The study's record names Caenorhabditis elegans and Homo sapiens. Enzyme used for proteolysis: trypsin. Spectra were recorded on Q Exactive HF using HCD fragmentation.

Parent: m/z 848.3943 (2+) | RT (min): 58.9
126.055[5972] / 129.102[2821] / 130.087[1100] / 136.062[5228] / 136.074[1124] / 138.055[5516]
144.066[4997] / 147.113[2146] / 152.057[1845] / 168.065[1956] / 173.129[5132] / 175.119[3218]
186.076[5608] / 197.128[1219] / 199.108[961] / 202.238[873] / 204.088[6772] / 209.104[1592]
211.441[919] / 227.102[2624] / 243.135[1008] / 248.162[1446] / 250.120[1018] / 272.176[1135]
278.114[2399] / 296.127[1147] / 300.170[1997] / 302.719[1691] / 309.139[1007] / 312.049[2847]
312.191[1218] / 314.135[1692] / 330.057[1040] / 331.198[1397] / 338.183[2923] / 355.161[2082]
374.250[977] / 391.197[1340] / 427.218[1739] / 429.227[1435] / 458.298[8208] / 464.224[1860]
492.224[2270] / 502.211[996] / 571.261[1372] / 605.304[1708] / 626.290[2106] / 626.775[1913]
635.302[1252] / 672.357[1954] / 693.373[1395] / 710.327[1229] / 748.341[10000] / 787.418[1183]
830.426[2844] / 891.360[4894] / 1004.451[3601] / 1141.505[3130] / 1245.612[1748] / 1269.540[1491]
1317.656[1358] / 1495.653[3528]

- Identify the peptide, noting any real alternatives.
  1) TVPEQHIC[Carbamidomethyl]TYEYR - 0.99

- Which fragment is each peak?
  175.119  y1
338.183  y2
891.360  y6
1004.451  y7
1141.505  y8
571.261  y8++
1495.653  y11
748.341  y11++
427.218  b4
626.290  y9-H2O++
626.775  y9-NH3++
787.418  b7-H2O
173.129  a2
355.161  int(PEQ)
492.224  int(PEQH)
605.304  int(PEQHI)
136.074  imm. Y

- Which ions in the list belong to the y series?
  y1, y2, y6, y7, y8 and y11.

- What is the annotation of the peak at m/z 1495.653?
  Ion y11 is the peak at m/z 1495.653: the last 11 residues (PEQHICTYEYR), charge 1+.

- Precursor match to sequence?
  The computed m/z is 848.3934; the error is therefore +1.1 ppm.